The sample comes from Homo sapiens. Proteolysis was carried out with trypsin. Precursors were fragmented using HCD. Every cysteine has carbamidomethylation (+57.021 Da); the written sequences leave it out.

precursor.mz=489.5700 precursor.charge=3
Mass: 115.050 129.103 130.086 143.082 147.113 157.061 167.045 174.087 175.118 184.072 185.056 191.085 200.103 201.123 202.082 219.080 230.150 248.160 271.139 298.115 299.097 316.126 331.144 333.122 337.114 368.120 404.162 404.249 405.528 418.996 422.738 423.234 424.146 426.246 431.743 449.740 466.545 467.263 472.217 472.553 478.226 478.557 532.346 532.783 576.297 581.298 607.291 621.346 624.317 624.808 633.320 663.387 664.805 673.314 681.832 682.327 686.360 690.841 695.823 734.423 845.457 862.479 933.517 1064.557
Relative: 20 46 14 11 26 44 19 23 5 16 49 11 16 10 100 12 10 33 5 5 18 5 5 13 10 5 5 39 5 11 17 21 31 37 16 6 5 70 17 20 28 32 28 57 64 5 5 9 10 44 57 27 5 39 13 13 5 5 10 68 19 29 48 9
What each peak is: {"147.113": "y1+ +K", "248.160": "y2+ +T", "404.249": "y4+ +GV", "532.346": "y5+ +K", "663.387": "y6+ +M", "734.423": "y7+ +A", "862.479": "y8+ +Q", "431.743": "y8++", "933.517": "y9+ +A", "467.263": "y9++", "1064.557": "y10+ +M", "532.783": "y10++", "576.297": "y11++ +S", "633.320": "y12++ +N", "202.082": "b2+ +SN", "316.126": "b3+ +N", "129.103": "y1-H2O+", "130.086": "y1-NH3+", "230.150": "y2-H2O+", "845.457": "y8-NH3+", "422.738": "y8-H2O++", "423.234": "y8-NH3++", "624.317": "y12-H2O++", "624.808": "y12-NH3++", "681.832": "y13-NH3++", "184.072": "b2-H2O+", "185.056": "b2-NH3+", "298.115": "b3-H2O+", "299.097": "b3-NH3+", "174.087": "a2+", "191.085": "internal SM-CO", "200.103": "internal AQ", "201.123": "internal VT", "219.080": "internal SM", "271.139": "internal AQA", "331.144": "internal MAQ", "333.122": "internal NSM", "404.162": "internal NSMA"}
Peptide candidates:
#1 SNNSMAQAMKGVTK, probable, 90%
Mods: none
Chemical formula: C58H103N19O21S2
Monoisotopic mass: 1465.7017 Da
Precursor error: -9.2 ppm
Explained intensity: 73%
Backbone bonds with an ion: 11 of 13
Source protein: Charged multivesicular body protein 2a (CHMP2A, O43633)
Position in protein: 95-108
Protein's organism: Homo sapiens